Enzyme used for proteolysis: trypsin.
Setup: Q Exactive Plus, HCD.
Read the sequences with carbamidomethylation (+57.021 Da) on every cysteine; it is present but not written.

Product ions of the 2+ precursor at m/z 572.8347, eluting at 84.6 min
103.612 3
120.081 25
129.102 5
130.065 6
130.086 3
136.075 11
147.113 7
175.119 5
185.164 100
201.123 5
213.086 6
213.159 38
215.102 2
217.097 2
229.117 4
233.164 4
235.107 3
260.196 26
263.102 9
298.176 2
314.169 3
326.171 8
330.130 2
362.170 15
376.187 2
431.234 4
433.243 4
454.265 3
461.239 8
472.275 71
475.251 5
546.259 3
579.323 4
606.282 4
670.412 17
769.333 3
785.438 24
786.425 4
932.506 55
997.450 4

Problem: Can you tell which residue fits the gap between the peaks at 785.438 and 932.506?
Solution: Subtraction gives 147.068, which matches the residue mass of phenylalanine (F) (147.068).

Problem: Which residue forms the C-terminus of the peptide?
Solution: Lysine (K).

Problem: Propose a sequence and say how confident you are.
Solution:
#1 VIFDVVPDIK, very high, 99%

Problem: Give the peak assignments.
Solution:
120.08  imm(F)
129.10  y1-18
130.09  y1-17
147.11  y1
185.16  a2
201.12  internal-DI-28
213.09  internal-PD
213.16  b2
215.10  internal-DV
229.12  internal-DI
235.11  internal-FD-28
260.20  y2
263.10  internal-FD
314.17  internal-DVV
326.17  internal-PDI
362.17  internal-FDV
376.19  internal-IFD
454.27  y4-18
461.24  internal-FDVV
472.28  y4
475.25  b4
670.41  y6
785.44  y7
932.51  y8